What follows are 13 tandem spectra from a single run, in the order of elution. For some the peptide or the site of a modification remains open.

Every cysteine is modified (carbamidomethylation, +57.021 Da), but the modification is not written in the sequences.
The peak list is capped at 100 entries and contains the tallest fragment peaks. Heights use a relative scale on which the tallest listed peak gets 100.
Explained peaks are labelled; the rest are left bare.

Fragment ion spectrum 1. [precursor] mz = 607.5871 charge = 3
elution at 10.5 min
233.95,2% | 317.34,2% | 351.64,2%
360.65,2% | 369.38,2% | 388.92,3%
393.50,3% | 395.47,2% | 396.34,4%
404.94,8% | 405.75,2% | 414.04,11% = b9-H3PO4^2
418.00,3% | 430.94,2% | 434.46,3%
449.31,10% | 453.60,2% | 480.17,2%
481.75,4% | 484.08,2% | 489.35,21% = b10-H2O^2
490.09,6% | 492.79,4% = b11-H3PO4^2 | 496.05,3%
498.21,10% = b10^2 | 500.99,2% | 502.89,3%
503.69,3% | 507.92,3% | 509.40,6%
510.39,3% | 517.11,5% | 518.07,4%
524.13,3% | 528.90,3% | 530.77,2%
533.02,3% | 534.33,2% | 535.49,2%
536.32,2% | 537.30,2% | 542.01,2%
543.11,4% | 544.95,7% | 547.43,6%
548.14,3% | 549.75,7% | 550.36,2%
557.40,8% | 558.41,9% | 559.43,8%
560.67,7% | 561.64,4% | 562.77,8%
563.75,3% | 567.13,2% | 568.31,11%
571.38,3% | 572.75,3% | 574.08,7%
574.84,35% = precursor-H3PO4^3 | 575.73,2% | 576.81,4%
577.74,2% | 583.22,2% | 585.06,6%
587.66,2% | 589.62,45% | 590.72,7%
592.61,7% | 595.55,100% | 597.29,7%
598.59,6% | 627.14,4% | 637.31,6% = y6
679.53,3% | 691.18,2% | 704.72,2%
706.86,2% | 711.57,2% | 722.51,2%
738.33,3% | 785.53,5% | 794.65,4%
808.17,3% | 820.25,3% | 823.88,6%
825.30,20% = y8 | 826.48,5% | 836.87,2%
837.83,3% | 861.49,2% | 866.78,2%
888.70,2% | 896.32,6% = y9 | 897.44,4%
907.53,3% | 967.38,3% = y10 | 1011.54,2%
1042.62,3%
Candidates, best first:
* SSGRNS(ph)PSAASTSSNDSK via the M+1 peak | 0.50
* SSGRNSPS(ph)AASTSSNDSK via the M+1 peak | 0.45

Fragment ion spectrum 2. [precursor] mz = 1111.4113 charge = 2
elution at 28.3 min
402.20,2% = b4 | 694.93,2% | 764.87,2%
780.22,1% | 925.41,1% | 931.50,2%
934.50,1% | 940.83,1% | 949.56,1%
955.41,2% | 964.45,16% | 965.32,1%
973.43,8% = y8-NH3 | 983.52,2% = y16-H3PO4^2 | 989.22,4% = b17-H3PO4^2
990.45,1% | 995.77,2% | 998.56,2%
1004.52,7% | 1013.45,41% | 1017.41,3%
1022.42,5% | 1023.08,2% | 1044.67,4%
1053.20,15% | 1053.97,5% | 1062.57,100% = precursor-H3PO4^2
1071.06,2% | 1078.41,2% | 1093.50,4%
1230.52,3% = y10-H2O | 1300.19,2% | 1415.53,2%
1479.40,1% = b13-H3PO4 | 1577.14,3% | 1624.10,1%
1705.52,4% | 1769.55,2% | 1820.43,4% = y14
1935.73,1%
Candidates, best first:
* SAKDS(ph)AS(ph)S(ph)EEETDLEKQK | 0.65
* SAKDS(ph)AS(ph)SEEET(ph)DLEKQK | 0.10

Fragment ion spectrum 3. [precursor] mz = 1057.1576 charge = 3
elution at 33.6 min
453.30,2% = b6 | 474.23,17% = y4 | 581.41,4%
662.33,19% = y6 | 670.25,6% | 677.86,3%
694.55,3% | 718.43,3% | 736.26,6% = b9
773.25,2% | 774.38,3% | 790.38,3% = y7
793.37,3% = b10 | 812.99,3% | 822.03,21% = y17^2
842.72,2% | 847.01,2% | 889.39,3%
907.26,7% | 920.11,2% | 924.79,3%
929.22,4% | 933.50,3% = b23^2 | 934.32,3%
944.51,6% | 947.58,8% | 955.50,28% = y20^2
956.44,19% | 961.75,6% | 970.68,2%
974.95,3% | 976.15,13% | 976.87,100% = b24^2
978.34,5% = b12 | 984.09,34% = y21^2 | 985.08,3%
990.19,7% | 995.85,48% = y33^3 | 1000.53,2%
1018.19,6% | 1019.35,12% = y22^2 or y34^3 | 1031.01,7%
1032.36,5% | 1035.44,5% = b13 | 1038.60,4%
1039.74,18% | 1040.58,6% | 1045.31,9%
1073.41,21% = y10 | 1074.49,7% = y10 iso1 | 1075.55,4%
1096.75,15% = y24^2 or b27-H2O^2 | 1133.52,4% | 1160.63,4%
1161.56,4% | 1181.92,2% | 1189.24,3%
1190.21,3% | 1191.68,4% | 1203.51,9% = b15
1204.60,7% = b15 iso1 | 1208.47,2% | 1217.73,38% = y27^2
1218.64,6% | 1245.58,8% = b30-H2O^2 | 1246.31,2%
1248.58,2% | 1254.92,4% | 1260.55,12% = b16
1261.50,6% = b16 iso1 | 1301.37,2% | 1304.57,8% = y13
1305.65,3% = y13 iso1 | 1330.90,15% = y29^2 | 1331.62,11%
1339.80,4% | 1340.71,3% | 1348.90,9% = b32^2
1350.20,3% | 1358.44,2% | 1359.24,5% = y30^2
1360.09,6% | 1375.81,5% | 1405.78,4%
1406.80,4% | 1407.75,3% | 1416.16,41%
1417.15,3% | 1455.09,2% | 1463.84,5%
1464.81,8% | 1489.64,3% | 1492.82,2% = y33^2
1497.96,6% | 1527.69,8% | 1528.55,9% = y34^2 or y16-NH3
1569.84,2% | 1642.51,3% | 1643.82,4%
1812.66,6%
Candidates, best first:
* GGAGPP(ox)GPEGGKGPAGPP(ox)GPP(ox)GASGSP(ox)GLQGMP(ox)GER | 0.60
* GGAGP(ox)PGPEGGKGPAGPP(ox)GPP(ox)GASGSP(ox)GLQGMP(ox)GER | 0.15

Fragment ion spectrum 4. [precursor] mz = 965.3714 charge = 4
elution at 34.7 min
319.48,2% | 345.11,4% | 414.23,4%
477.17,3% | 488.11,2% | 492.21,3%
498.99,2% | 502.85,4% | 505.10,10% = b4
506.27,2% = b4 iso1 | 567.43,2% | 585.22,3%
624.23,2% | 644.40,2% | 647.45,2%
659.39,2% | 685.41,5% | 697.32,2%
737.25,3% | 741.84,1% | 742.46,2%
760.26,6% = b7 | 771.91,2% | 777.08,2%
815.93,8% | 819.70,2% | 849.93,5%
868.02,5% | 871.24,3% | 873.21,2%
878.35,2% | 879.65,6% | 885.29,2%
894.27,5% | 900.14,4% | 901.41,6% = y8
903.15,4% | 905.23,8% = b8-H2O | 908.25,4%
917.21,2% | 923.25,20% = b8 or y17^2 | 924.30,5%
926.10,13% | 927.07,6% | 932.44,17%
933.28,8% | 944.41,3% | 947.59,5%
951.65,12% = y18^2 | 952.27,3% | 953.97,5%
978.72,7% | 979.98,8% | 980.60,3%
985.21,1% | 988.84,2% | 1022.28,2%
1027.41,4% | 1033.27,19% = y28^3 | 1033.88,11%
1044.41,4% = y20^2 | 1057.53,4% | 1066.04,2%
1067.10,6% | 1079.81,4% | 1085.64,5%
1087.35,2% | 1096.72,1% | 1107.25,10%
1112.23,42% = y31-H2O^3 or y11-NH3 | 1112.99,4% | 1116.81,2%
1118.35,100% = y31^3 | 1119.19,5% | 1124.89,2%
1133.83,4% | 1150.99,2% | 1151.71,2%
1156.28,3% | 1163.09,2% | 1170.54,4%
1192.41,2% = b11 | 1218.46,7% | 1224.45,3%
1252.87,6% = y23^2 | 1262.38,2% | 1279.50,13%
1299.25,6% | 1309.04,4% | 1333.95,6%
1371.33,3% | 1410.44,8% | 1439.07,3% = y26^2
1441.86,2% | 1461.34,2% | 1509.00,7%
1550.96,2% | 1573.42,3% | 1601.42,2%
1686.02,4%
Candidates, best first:
* ACCLPGTYGPDCQECQGGSERPCSGNGYCSGDGSR via the M+2 peak | 0.95
Cleavages seen: 8 of 34

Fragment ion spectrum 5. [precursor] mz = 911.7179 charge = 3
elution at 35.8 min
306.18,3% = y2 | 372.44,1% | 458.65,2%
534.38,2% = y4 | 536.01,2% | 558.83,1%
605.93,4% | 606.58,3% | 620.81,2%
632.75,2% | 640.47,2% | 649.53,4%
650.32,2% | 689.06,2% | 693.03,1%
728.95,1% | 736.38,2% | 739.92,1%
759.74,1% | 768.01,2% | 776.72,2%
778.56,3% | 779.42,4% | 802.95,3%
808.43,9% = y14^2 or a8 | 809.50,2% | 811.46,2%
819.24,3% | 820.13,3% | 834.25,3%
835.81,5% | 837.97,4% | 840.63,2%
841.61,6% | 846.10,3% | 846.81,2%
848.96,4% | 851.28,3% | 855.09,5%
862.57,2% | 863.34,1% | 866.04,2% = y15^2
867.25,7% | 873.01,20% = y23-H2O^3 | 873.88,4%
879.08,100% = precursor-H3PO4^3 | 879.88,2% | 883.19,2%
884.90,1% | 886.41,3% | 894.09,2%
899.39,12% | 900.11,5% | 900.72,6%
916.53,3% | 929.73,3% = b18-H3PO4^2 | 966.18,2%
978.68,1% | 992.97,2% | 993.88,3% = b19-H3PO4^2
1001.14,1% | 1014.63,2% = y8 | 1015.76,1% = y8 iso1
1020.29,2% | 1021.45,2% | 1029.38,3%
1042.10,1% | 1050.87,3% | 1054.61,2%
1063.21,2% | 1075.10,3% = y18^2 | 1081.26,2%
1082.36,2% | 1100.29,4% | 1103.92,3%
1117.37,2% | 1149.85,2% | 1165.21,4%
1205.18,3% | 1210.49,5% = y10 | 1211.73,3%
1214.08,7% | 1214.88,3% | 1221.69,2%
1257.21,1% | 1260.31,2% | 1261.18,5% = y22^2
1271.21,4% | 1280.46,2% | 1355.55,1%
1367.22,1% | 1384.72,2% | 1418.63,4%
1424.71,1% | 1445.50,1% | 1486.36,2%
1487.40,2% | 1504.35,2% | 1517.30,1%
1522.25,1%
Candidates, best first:
* VLAEN(deam)GHNS(ph)DCASSPVVHEDVEMR | 0.55
* VLAENGHNS(ph)DCASSPVVHEDVEMR via the M+1 peak | 0.15
* VLAENGHN(deam)S(ph)DCASSPVVHEDVEMR | 0.15

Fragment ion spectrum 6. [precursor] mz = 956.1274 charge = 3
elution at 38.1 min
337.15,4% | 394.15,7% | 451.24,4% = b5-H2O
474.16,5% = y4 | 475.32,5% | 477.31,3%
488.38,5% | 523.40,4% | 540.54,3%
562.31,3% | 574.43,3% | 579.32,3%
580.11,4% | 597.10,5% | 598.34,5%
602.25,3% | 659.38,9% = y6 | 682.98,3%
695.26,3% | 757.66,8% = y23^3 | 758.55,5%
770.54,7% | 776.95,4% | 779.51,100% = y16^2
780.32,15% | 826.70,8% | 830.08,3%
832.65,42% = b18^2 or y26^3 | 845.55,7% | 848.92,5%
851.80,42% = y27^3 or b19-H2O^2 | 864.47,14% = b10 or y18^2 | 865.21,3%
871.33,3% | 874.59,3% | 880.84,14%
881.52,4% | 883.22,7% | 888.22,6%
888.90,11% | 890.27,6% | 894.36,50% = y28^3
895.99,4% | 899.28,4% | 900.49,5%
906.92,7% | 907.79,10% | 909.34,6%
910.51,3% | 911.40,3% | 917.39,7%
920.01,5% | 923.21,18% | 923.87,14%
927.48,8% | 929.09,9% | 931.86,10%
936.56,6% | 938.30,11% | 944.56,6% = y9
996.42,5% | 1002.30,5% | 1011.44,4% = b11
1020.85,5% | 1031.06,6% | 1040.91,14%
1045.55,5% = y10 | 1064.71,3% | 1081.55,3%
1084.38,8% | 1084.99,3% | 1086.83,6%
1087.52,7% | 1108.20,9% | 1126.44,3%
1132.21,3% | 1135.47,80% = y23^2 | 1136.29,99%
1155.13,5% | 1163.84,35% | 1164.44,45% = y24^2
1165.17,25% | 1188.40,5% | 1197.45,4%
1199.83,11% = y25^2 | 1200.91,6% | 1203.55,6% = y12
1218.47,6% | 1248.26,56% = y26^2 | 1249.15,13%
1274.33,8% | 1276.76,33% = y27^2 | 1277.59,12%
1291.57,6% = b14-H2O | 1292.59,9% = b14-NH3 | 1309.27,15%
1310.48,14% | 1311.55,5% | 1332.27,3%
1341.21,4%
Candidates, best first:
* GEQGPAGPP(ox)GFQGLP(ox)GPSGTTGEVGKP(ox)GER | 0.70

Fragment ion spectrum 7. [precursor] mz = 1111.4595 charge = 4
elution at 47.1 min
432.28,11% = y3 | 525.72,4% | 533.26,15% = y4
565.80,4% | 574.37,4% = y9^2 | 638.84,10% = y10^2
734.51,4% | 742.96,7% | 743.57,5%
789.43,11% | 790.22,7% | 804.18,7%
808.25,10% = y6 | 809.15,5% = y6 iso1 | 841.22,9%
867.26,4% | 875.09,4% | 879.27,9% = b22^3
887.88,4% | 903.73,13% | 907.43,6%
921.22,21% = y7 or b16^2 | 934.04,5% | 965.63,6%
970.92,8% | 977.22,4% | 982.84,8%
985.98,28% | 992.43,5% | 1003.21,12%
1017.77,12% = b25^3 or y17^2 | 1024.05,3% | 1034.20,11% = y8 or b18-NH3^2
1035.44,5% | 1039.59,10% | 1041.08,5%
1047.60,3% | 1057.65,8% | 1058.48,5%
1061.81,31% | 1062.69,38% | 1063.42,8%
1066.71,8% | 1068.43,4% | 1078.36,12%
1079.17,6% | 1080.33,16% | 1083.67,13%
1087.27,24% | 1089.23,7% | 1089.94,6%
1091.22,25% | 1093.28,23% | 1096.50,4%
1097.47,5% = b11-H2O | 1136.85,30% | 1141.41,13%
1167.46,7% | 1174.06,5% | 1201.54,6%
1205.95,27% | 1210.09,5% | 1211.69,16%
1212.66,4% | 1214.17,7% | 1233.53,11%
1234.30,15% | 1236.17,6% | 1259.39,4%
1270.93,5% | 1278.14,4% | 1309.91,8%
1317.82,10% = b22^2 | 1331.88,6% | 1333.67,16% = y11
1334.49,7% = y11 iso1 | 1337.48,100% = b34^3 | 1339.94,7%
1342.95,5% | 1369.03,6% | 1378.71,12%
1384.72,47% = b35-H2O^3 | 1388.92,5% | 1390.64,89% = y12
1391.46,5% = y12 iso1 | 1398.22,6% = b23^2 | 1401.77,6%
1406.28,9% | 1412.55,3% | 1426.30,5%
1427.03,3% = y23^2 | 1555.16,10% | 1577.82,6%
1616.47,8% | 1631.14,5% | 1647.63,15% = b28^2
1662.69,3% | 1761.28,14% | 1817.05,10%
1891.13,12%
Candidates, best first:
* KGEEEVTAVDGY(ph)ETDHQDYCEVCQQGGEIILCDTCPR via the M+2 peak | 0.55
* KGEEEVTAVDGYETDHQDY(ph)CEVCQQGGEIILCDTCPR via the M+2 peak | 0.20
* KGEEEVTAVDGYET(ph)DHQDYCEVCQQGGEIILCDTCPR via the M+2 peak | 0.10

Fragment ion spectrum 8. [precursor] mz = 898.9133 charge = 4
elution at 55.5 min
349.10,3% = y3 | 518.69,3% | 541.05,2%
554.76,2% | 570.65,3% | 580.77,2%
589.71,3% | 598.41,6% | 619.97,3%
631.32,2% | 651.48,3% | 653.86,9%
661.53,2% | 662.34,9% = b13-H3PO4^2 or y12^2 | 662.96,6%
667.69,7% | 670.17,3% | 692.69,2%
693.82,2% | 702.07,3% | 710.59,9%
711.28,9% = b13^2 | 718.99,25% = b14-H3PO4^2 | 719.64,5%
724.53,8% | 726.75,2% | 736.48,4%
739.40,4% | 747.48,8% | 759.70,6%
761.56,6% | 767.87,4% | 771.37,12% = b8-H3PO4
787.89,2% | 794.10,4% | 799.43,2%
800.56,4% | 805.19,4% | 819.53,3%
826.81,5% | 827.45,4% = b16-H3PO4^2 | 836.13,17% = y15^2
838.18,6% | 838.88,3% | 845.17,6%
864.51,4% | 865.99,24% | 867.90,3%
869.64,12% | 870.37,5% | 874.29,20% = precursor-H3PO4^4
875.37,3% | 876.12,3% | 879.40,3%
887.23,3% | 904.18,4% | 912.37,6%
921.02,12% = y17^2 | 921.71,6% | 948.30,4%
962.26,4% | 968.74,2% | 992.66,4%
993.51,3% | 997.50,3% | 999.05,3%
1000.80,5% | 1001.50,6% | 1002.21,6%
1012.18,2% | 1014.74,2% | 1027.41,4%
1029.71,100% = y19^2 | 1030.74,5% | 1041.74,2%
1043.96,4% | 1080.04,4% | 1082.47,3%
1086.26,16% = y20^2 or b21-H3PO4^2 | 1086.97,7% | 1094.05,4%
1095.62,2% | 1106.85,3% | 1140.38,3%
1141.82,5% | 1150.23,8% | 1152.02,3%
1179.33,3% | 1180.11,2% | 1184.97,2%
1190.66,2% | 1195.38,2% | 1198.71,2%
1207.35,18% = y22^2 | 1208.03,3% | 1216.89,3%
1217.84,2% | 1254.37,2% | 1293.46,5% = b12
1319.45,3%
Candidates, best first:
* SSHYGGS(ph)LPNVNQIGCGLAEFQSPLHSPLDSSR via the M+1 peak | 0.65
* SS(ph)HYGGSLPNVNQIGCGLAEFQSPLHSPLDSSR via the M+1 peak | 0.15
* S(ph)SHYGGSLPNVNQIGCGLAEFQSPLHSPLDSSR via the M+1 peak | 0.10

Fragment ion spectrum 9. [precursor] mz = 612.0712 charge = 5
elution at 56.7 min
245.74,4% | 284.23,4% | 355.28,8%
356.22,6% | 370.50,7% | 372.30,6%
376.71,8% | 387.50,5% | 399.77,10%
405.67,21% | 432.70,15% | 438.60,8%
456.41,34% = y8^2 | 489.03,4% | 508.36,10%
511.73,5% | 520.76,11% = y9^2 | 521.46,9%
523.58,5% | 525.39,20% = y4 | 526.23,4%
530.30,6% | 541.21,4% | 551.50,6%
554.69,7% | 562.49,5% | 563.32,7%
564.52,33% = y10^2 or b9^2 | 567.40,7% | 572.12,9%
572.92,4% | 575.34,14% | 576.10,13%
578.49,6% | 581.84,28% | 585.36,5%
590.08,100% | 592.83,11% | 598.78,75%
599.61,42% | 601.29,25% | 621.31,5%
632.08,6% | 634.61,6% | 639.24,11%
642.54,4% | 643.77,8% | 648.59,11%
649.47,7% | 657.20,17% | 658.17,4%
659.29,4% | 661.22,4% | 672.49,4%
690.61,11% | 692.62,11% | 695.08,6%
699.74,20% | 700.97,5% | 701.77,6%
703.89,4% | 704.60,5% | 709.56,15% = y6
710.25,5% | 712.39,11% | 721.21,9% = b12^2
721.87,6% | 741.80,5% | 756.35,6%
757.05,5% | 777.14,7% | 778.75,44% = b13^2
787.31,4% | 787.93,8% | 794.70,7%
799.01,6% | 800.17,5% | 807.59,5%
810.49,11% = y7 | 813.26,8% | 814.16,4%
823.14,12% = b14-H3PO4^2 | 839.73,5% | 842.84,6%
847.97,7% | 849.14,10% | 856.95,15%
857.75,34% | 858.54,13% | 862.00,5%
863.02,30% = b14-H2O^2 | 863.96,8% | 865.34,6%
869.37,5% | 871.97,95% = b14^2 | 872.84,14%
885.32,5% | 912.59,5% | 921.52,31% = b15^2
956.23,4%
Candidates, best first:
* DQDS(ph)SDDERALEDWVSSETTALPRPR via the M+1 peak | 0.65
* DQDSS(ph)DDERALEDWVSSETTALPRPR via the M+1 peak | 0.30

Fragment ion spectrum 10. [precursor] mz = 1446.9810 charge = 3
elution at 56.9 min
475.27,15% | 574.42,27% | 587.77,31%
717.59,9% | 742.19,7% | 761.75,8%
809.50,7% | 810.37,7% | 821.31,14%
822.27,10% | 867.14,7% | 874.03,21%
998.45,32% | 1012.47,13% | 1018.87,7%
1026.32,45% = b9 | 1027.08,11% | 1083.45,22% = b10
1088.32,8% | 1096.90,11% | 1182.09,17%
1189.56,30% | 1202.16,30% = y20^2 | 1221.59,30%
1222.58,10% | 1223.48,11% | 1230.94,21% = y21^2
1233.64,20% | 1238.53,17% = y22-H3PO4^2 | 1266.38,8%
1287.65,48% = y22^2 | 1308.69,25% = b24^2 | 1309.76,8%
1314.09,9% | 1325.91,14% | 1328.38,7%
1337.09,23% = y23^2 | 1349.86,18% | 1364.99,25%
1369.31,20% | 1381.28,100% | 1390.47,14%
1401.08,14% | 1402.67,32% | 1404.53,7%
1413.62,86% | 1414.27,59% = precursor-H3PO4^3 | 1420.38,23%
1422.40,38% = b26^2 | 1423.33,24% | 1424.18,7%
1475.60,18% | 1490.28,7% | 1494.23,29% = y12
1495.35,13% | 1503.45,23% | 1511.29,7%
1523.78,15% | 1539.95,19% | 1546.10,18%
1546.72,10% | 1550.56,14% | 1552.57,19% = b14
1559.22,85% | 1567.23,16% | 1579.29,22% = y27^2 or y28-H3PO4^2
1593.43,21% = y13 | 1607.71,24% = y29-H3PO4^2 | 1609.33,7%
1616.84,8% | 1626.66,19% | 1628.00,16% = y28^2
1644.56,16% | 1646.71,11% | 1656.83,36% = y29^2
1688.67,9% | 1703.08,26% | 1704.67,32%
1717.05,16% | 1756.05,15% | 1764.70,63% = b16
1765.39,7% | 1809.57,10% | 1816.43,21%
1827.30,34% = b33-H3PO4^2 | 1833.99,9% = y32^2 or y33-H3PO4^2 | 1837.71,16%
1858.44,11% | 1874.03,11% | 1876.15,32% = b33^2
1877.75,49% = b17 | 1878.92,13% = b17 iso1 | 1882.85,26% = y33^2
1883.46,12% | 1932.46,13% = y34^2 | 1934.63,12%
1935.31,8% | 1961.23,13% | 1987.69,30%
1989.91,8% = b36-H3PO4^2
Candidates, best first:
* AFQKVPELLGPEDQLVLGPDQPEDEVGES(ph)S(ph)EEEPVESR via the M+1 peak | 0.75
* AFQKVPELLGPEDQLVLGPDQPEDEVGESS(ph)EEEPVES(ph)R via the M+1 peak | 0.20

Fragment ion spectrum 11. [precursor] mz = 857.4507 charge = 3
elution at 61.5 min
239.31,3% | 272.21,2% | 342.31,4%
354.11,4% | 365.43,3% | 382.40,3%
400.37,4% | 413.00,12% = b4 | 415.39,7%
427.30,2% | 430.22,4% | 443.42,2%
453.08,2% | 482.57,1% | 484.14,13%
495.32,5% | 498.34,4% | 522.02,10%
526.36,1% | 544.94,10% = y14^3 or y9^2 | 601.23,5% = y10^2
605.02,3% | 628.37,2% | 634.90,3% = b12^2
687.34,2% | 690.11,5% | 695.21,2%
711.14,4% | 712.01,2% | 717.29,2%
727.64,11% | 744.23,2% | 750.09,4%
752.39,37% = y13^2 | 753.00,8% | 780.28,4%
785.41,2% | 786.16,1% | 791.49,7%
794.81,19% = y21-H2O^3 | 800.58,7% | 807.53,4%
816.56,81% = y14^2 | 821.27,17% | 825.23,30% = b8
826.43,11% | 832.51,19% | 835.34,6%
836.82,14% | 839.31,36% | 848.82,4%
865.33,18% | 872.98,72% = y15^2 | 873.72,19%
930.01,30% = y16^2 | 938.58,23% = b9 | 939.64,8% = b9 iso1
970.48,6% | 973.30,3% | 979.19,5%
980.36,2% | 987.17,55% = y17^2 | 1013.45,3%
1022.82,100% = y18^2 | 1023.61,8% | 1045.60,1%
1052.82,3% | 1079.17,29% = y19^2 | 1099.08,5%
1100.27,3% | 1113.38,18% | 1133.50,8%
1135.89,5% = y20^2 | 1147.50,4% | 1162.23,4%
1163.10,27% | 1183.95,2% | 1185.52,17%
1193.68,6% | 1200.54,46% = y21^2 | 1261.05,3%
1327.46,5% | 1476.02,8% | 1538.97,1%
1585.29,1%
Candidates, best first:
* AVEILADIIQ(deam)NSTLGEAEIERER | 0.40
* AVEILADIIQNSTLGEAEIERER via the M+1 peak | 0.40
* AVEILADIIQN(deam)STLGEAEIERER | 0.10

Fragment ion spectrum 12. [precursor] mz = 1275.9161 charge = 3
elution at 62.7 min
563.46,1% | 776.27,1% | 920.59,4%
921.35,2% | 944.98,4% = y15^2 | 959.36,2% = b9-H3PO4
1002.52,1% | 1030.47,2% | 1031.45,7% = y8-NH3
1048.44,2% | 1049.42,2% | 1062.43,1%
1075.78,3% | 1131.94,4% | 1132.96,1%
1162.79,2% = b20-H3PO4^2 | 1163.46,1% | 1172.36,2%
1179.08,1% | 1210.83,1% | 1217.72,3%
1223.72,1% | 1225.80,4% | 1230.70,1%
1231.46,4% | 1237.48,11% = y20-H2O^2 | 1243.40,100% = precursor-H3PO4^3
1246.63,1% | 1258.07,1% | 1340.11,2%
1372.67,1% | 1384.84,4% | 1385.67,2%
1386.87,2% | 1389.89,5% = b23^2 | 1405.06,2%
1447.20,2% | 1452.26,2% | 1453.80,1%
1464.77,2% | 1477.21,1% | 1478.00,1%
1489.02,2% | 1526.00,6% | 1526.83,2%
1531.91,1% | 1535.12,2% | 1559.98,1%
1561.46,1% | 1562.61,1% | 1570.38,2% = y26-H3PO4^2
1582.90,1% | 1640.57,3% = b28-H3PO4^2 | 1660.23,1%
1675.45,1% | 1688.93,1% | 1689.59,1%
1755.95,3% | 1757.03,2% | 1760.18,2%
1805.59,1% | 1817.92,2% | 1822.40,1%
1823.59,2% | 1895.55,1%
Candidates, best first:
* SKDEEADS(ph)DNYEVLFN(deam)LEELKLDQPFIDCIR | 0.40
* SKDEEADS(ph)DNYEVLFNLEELKLDQPFIDCIR via the M+1 peak | 0.20
* SKDEEADS(ph)DN(deam)YEVLFNLEELKLDQPFIDCIR | 0.20
* S(ph)KDEEADSDNYEVLFNLEELKLDQPFIDCIR via the M+1 peak | 0.10

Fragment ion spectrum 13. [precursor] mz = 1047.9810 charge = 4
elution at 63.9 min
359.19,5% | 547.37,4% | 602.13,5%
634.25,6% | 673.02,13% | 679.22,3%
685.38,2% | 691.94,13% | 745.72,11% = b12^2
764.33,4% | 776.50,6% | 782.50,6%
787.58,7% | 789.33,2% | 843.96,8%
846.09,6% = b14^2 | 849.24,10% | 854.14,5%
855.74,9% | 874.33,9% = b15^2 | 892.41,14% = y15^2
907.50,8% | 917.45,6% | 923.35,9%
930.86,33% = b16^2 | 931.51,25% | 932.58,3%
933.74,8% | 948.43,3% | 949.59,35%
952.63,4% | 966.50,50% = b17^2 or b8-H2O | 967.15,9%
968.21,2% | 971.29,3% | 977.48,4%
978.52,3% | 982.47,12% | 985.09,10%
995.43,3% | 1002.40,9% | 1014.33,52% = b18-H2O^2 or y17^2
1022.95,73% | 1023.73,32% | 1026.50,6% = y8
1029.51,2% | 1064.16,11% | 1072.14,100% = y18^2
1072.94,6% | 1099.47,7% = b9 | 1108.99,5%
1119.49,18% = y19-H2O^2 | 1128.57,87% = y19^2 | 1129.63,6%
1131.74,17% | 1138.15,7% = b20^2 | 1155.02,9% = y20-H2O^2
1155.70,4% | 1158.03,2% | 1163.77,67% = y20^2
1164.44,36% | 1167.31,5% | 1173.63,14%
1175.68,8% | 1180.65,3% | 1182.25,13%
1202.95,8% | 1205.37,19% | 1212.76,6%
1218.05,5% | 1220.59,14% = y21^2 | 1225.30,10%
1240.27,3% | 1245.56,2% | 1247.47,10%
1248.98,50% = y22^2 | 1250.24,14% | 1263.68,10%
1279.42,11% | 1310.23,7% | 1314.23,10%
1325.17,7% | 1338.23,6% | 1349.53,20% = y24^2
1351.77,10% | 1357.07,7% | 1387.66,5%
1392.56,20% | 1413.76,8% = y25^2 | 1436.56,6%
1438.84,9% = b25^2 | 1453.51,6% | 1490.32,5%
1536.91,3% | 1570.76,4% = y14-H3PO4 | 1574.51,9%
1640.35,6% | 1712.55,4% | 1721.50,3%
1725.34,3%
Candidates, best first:
* DYRPIPELDVYEAEGLALDDEDVEELTAS(ph)QREAAER via the M+2 peak | 0.60
* DYRPIPELDVYEAEGLALDDEDVEELT(ph)ASQREAAER via the M+2 peak | 0.30

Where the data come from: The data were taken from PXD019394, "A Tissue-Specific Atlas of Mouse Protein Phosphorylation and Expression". The analysed material came from Mus musculus. Tissue protein extracts separated by SDS-PAGE (65 µg), gel slices digested in-gel with trypsin; phosphopeptides enriched by SCX fractionation and IMAC; LC-MS/MS on LTQ-Velos-Orbitrap. Conditions of this sample: run type: fraction series; material: testis; extract: phosphopeptides, SCX-IMAC enrichment; fraction: 10. The protease used was trypsin. Frag. method: CID. Fragment masses are of low resolution, good to about 0.5 m/z.